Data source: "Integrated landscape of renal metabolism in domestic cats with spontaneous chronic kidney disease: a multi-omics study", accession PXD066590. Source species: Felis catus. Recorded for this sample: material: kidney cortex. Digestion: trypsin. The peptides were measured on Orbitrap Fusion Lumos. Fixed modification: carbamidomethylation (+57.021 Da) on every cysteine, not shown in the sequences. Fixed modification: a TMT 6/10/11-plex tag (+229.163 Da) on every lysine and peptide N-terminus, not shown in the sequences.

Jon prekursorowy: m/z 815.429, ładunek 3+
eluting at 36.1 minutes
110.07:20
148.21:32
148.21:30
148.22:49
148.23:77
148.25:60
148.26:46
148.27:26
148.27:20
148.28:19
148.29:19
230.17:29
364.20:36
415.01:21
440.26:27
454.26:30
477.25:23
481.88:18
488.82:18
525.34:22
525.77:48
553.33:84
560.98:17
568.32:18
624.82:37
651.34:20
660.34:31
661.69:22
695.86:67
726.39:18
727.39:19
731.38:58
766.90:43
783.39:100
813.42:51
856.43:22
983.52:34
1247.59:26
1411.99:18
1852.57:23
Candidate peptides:
- RPEDEPPPTAAAAVSASGAPPAR | 0.99
Formula: C102[13C]4H171N30[15N]O35
Intensity explained: 42%
Bonds covered: 13 of 22
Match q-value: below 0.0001
Protein's organism: Felis catus
Measured neutral mass: 2443.265 Da
Fragment ions: y4 = 440.26, y6 = 568.32, y8 = 726.39, y9 = 813.42, y11 = 983.52, b4 = 727.39, b4++ = 364.20, b5 = 856.43, b6++ = 477.25, b7++ = 525.77, b9++ = 624.82, b10++ = 660.34, b11++ = 695.86, b12++ = 731.38, b13++ = 766.90, b10-H2O++ = 651.34, tag ion = 230.17